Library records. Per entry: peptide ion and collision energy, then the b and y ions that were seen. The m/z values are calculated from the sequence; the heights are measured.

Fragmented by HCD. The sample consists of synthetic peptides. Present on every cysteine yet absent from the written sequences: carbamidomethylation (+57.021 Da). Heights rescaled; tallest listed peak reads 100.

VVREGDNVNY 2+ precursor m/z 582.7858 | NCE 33
182.081:21% [y1];
199.144:3% [b2];
296.124:16% [y2];
355.245:6% [b3];
385.693:9% [b7++];
435.227:5% [b8++];
484.288:2% [b4];
492.249:2% [b9++];
541.309:2% [b5];
656.336:33% [b6];
770.379:100% [b7];
869.448:39% [b8];
966.428:6% [y8];
983.490:19% [b9]

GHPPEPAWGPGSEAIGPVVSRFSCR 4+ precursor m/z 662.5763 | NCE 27
175.119:8% [y1];
195.088:11% [b2];
436.706:9% [b8++];
465.217:19% [b9++];
493.258:3% [y13+++];
513.743:4% [b10++];
518.236:11% [b5];
541.275:3% [y15+++];
542.254:6% [b11++];
554.290:15% [y9++];
573.626:100% [y16+++];
582.801:55% [y10++];
585.770:8% [b12++];
592.633:42% [y17+++];
639.343:51% [y11++];
650.291:4% [b13++];
654.660:13% [y18+++];
674.861:76% [y12++];
678.339:5% [y19+++];
685.810:9% [b14++];
686.326:34% [b7];
710.690:7% [y20+++];
739.383:37% [y13++];
782.899:37% [y14++];
811.409:32% [y15++];
818.406:17% [y23+++];
819.389:6% [b17++];
859.936:72% [y16++];
872.405:34% [b8];
888.446:56% [y17++];
929.426:48% [b9];
981.486:7% [y18++];
1083.501:4% [b11]

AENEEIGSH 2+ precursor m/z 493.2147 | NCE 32
156.077:89% [y1];
201.087:90% [b2];
243.109:30% [y2];
300.130:100% [y3];
413.214:73% [y4];
542.257:41% [y5];
671.299:32% [y6];
785.342:79% [y7]

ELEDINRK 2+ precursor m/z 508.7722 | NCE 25
147.113:17% [y1];
243.134:34% [b2];
265.674:5% [y4++];
303.214:5% [y2];
323.188:12% [y5++];
372.177:7% [b3];
387.709:44% [y6++];
417.257:30% [y3];
444.251:40% [y7++];
487.203:13% [b4];
530.341:44% [y4];
600.288:3% [b5];
645.368:60% [y5];
774.410:100% [y6];
870.432:11% [b7];
887.495:1% [y7]

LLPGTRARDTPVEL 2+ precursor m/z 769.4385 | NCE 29
227.175:7% [b2];
261.145:3% [y2];
433.272:2% [b8++];
457.266:5% [y4];
490.785:54% [b9++];
541.309:13% [b10++];
558.313:36% [y5];
579.317:1% [y10++];
638.398:2% [b6];
639.370:7% [b12++];
656.354:43% [y12++];
703.891:40% [b13++];
712.896:100% [y13++];
865.537:2% [b8];
900.479:3% [y8];
980.564:30% [b9];
1311.702:3% [y12]

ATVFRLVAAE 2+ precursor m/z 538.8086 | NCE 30
148.060:100% [y1];
173.092:25% [b2];
219.098:70% [y2];
288.169:2% [b5++];
290.135:16% [y3];
344.711:3% [b6++];
389.203:1% [y4];
394.245:6% [b7++];
429.763:6% [b8++];
452.766:1% [y8++];
465.282:1% [b9++];
575.330:10% [b5];
658.388:15% [y6];
688.414:16% [b6];
787.482:57% [b7];
805.457:48% [y7];
858.520:72% [b8];
904.525:44% [y8];
929.557:41% [b9];
1005.573:3% [y9]

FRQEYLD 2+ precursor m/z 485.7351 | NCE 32
134.045:21% [y1];
247.129:13% [y2];
281.143:7% [b4++];
304.177:5% [b2];
362.674:4% [b5++];
432.235:5% [b3];
561.278:84% [b4];
724.341:100% [b5];
837.425:15% [b6]

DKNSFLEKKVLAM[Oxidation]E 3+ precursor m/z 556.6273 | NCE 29
148.060:62% [y1];
244.129:26% [b2];
295.096:46% [y2];
358.172:12% [b3];
366.133:19% [y3];
417.741:7% [y7++];
445.204:7% [b4];
479.217:6% [y4];
482.263:3% [y8++];
538.805:9% [y9++];
545.798:10% [b9++];
578.285:3% [y5];
592.273:24% [b5];
595.332:18% [b10++];
612.339:4% [y10++];
651.874:32% [b11++];
655.855:19% [y11++];
687.393:54% [b12++];
705.357:12% [b6];
706.380:18% [y6];
712.876:100% [y12++];
760.911:34% [b13++];
834.475:10% [y7];
962.494:3% [b8];
963.518:12% [y8];
1076.602:6% [y9]

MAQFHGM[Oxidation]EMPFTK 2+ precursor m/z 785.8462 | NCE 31
147.113:33% [y1];
203.085:13% [b2];
248.160:63% [y2];
331.143:59% [b3];
395.229:12% [y3];
450.204:5% [y7++];
474.689:13% [b8++];
478.212:12% [b4];
492.282:100% [y4];
540.209:11% [b9++];
547.244:20% [y9++];
615.271:32% [b5];
620.778:20% [y10++];
623.322:23% [y5];
672.292:10% [b6];
684.807:13% [y11++];
720.326:19% [y12++];
752.365:13% [y6];
819.328:10% [b7];
899.400:4% [y7];
948.370:29% [b8];
956.422:47% [y8];
1079.411:67% [b9];
1093.480:36% [y9];
1240.549:18% [y10];
1323.532:12% [b11]

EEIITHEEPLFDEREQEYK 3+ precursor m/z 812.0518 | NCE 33
147.113:27% [y1];
259.092:100% [b2];
310.176:54% [y2];
372.177:51% [b3];
426.709:6% [b7++];
485.261:6% [b4];
491.235:43% [y7++];
567.277:3% [y4];
586.308:5% [b5];
622.283:3% [y9++];
696.320:2% [y5];
723.367:10% [b6];
727.346:25% [b12++];
791.867:9% [b13++];
852.421:15% [y6];
856.394:26% [y13++];
924.924:46% [y14++];
975.447:54% [y15++];
981.464:34% [y7];
998.468:6% [b16++];
1031.990:18% [y16++];
1062.990:15% [b17++];
1078.505:2% [b9];
1088.531:6% [y17++];
1096.491:10% [y8];
1144.521:15% [b18++];
1153.053:1% [y18++];
1191.589:3% [b10];
1243.559:11% [y9];
1356.643:3% [y10];
1453.685:24% [b12];
1582.738:5% [y12];
1711.781:2% [y13]

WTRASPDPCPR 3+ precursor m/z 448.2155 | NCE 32
175.119:5% [y1];
265.131:23% [y4++];
272.172:16% [y2];
301.656:2% [b5++];
350.182:2% [b6++];
371.171:2% [y6++];
407.696:1% [b7++];
432.202:12% [y3];
444.235:2% [b3];
515.273:1% [b4];
528.256:2% [y9++];
529.255:100% [y4];
578.780:10% [y10++];
602.305:15% [b5];
644.282:3% [y5];
741.335:1% [y6];
814.384:12% [b7]

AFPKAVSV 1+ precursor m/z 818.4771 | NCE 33
205.118:12% [y2];
219.113:12% [b2];
316.166:5% [b3];
444.261:15% [b4];
503.319:11% [y5];
515.298:79% [b5];
600.372:100% [y6];
614.366:50% [b6];
701.398:7% [b7];
747.440:7% [y7]

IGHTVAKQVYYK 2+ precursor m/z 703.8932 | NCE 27
147.113:28% [y1];
308.172:39% [b3];
310.176:58% [y2];
409.219:12% [b4];
473.239:13% [y3];
508.288:20% [b5];
549.309:22% [b10++];
579.325:11% [b6];
618.840:100% [y10++];
630.840:20% [b11++];
647.351:49% [y11++];
828.461:8% [y6];
899.499:48% [y7];
934.547:10% [b9];
998.567:42% [y8];
1097.610:20% [b10];
1099.615:59% [y9];
1260.674:9% [b11]